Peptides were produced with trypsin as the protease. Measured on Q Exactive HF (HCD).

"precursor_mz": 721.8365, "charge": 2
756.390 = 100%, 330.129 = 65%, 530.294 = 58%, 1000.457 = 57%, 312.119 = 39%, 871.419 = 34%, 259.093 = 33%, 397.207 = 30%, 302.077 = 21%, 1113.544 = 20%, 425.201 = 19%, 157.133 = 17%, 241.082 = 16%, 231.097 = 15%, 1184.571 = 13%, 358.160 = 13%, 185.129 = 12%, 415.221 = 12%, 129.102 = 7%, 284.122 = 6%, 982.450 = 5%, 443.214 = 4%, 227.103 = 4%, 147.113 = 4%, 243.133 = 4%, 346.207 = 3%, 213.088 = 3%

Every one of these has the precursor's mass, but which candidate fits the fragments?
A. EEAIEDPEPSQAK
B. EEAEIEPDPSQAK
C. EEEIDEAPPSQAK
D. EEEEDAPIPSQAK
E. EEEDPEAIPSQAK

A. Matched ions (b and y): 11 for A, 8 for B, 5 for C, 5 for D and 5 for E.

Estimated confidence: high, 99%
Fragment annotation: 756.390: y7 | 330.129: b3 | 530.294: y5 | 1000.457: y9 | 312.119: b3-18 | 871.419: y8 | 259.093: b2 | 1113.544: y10 | 425.201: b4-18 | 157.133: AI-28 internal | 241.082: b2-18 | 231.097: a2 | 1184.571: y11 | 358.160: IED internal | 185.129: AI internal | 415.221: a4 | 129.102: y1-18 | 982.450: y9-18 | 443.214: b4 | 227.103: PE internal | 147.113: y1 | 243.133: IE internal | 346.207: y3 | 213.088: DP internal